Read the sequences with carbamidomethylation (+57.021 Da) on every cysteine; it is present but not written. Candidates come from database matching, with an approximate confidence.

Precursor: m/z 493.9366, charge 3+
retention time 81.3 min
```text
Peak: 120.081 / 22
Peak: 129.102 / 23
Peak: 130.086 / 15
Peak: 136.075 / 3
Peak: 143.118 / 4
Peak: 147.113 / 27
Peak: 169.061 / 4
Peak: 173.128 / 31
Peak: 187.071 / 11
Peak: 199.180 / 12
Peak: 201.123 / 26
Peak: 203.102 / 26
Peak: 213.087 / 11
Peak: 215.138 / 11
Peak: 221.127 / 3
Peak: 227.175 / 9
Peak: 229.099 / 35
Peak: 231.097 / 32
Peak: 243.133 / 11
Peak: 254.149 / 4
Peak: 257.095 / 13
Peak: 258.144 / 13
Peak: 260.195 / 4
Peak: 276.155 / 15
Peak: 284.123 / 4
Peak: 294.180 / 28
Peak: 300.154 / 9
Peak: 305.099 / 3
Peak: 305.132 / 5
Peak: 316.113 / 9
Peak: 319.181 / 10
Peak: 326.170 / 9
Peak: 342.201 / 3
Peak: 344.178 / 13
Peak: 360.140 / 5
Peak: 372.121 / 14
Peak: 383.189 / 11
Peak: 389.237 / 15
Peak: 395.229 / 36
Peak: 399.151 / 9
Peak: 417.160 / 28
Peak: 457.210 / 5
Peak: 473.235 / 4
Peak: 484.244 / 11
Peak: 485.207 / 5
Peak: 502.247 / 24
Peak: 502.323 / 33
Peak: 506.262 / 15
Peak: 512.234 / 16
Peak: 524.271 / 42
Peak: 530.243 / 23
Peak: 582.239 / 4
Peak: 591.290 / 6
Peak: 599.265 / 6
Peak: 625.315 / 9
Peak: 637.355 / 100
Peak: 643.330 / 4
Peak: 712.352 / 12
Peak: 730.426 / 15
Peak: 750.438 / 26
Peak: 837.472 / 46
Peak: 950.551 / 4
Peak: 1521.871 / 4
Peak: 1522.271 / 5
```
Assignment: TEEGILSILETFK
Assignment confidence: 0.99
Not ruled out: nothing close
PTMs: none | Matched intensity: 75% | Bond coverage: 11 of 12 | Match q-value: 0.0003 | From protein: Uncharacterized protein (PSYICH_LOCUS14928, A0A9P0GMS7) | Residues: 425-437 | Protein's organism: Psylliodes chrysocephalus
Explained peaks: 120.081 -> Imm-F; 129.102 -> y1-H2O; 130.086 -> y1-NH3; 147.113 -> y1; 169.061 -> int EG-H2O; 173.128 -> int LS-CO; 187.071 -> int EG; 199.180 -> int IL-CO; 201.123 -> int LS; 203.102 -> a2; 213.087 -> b2-H2O; 215.138 -> int LE-CO; 227.175 -> int IL; 231.097 -> b2; 243.133 -> int LE; 294.180 -> y2; 300.154 -> int EGI; 316.113 -> int EEG; 319.181 -> y5^2; 326.170 -> int LET-H2O; 344.178 -> int LET; 360.140 -> b3; 395.229 -> y3; 399.151 -> b4-H2O; 417.160 -> b4; 502.247 -> a5; 506.262 -> y4-H2O; 512.234 -> b5-H2O; 524.271 -> y4; 530.243 -> b5; 625.315 -> b6-H2O; 637.355 -> y5; 643.330 -> b6; 712.352 -> b7-H2O; 750.438 -> y6; 837.472 -> y7; 950.551 -> y8

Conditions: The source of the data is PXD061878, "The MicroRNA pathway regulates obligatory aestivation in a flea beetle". The sample was taken from Psylliodes chrysocephalus. Cleaved with trypsin. MS instrument: Q Exactive | fragmentation: HCD.